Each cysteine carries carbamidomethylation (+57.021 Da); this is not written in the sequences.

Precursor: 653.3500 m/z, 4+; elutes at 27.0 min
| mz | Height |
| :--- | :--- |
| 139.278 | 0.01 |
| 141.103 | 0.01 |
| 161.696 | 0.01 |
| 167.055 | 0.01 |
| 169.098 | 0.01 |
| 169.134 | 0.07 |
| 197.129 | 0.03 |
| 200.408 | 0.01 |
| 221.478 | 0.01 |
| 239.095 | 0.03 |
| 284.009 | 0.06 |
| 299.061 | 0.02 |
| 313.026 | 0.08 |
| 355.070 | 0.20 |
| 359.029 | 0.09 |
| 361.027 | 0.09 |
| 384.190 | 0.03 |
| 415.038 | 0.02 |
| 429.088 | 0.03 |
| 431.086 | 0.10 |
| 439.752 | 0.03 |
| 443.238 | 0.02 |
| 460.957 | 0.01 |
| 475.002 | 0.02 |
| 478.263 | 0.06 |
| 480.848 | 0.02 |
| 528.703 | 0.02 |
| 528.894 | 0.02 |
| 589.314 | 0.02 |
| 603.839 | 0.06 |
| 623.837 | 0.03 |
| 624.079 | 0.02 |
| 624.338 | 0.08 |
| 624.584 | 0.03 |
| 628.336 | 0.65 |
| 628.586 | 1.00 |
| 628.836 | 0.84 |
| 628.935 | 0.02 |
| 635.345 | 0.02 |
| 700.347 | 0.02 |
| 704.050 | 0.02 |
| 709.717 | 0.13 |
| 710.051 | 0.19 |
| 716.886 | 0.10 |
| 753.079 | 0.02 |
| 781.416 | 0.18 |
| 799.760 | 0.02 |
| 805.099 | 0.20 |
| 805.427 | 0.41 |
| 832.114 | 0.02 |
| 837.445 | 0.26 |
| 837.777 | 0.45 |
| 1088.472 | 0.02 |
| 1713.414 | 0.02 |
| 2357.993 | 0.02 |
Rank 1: VPASQPRPESKPESQIPPQRPQR at M+1
Match probability: 70%
Runners-up: VPASQ[Deamidated]PRPESKPESQIPPQRPQR (20%)
Source protein: Ras GTPase-activating protein-binding protein 1 (G3BP1, Q13283)
Position in protein: 277-299
Protein's organism: Homo sapiens
Observed mass: 2609.371 Da (M+1 peak)
Peak identities (first sequence):
169.13	a2
197.13	b2
384.19	internal PASQ
439.75	y7^2+
478.26	y12^3+
589.31	b11^2+
603.84	y10^2+
628.34	y22^4+
628.59	y22^4+ M+1
628.84	b12-18^2+
709.72	y18^3+
710.05	y18^3+ M+1
716.89	y12^2+
781.42	y20^3+
805.10	y21^3+
805.43	y21^3+ M+1
837.45	y22^3+
837.78	y22^3+ M+1

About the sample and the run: Sample species: Homo sapiens. Proteolysis was carried out with trypsin. Frag. method: HCD.